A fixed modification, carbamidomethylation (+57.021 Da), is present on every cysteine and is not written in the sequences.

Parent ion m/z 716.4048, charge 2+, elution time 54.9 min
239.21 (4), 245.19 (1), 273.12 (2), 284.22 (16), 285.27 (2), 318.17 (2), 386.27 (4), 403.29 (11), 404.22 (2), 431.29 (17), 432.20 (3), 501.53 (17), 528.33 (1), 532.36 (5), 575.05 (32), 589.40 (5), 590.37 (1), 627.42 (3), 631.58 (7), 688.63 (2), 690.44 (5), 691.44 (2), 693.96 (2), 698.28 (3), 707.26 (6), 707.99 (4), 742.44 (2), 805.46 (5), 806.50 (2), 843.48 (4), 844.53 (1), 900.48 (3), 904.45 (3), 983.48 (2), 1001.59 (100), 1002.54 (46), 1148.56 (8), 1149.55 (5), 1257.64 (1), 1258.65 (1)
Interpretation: GLLFPVDTRGPFI (0.98)
Monoisotopic mass: 1430.7922 Da; Error: +2.0 ppm; Intensity explained: 88%; Backbone bonds with an ion: 7 of 12; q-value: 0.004; Cleavage: one end was not made by the enzyme
Explained peaks: y5+ = 589.40 | y6+ = 690.44 | y7+ = 805.46 | y8+ = 904.45 | y9+ = 1001.59 | y9++ = 501.53 | y10+ = 1148.56 | y10++ = 575.05 | y11++ = 631.58 | b3+ = 284.22 | b4+ = 431.29 | b5+ = 528.33 | b6+ = 627.42 | b7+ = 742.44 | b8+ = 843.48 | y9-H2O+ = 983.48 | a4+ or y7++ = 403.29 | b4+ 13C = 432.20 | y5+ 13C = 590.37 | y6+ 13C = 691.44 | y7+ 13C = 806.50 | b8+ 13C = 844.53 | y9+ 13C = 1002.54 | y10+ 13C = 1149.55

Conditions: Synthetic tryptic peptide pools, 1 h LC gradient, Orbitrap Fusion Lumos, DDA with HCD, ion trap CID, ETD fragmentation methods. Conditions of this sample: run type: standard; material: synthetic tryptic peptide pool. The technique used to fragment the peptides was CID. Expect fragment mass errors of up to 0.5 m/z. Material: synthetic peptides.